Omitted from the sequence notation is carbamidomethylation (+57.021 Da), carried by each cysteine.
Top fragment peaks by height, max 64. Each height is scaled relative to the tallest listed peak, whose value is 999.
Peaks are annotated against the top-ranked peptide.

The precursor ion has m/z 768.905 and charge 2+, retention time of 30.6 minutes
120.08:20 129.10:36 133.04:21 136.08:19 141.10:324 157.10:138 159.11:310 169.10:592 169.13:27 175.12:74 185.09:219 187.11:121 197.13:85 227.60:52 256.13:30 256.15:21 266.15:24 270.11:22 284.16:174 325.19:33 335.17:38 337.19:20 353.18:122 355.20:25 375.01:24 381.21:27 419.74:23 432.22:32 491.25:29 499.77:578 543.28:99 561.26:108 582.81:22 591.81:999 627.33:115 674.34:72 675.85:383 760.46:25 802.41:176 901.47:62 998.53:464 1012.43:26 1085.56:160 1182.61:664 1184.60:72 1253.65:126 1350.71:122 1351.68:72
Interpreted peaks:
* 175.12 = y1+ +R
* 432.22 = y3+ +QE
* 561.26 = y4+ +E
* 674.34 = y5+ +L
* 802.41 = y6+ +Q
* 901.47 = y7+ +V
* 998.53 = y8+ +P
* 499.77 = y8++
* 1085.56 = y9+ +S
* 543.28 = y9++
* 1182.61 = y10+ +P
* 591.81 = y10++
* 1253.65 = y11+ +A
* 627.33 = y11++
* 1350.71 = y12+ +P
* 675.85 = y12++
* 187.11 = b2+ +SV
* 284.16 = b3+ +P
* 355.20 = b4+ +A
* 491.25 = y8-NH3++
* 582.81 = y10-H2O++
* 169.10 = b2-H2O+
* 266.15 = b3-H2O+
* 337.19 = b4-H2O+
* 159.11 = a2+
* 157.10 = internal-PS-CO
* 169.13 = internal-VP-CO
* 185.09 = internal-PS
* 197.13 = internal-VP
* 256.13 = internal-APS
* 325.19 = internal-PVQ
* 353.18 = internal-PAPS
* 381.21 = internal-PSPV
Peptide: SVPAPSPVQLEQER
Assignment confidence: 99%
Not ruled out: none
Modified residues: none
Monoisotopic mass: 1535.7944 Da
Intensity explained: 89%
Cleavages seen: 11 of 13
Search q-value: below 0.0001
Organism: Myxococcus xanthus
Precursor neutral mass: 1535.795 Da
Stretches of unproven order: S1-V2, Q12-E13

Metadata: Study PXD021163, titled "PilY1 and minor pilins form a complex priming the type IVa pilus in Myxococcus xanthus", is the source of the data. Sample origin: Myxococcus xanthus DK 1622. The protease here was trypsin. The data come from Q Exactive.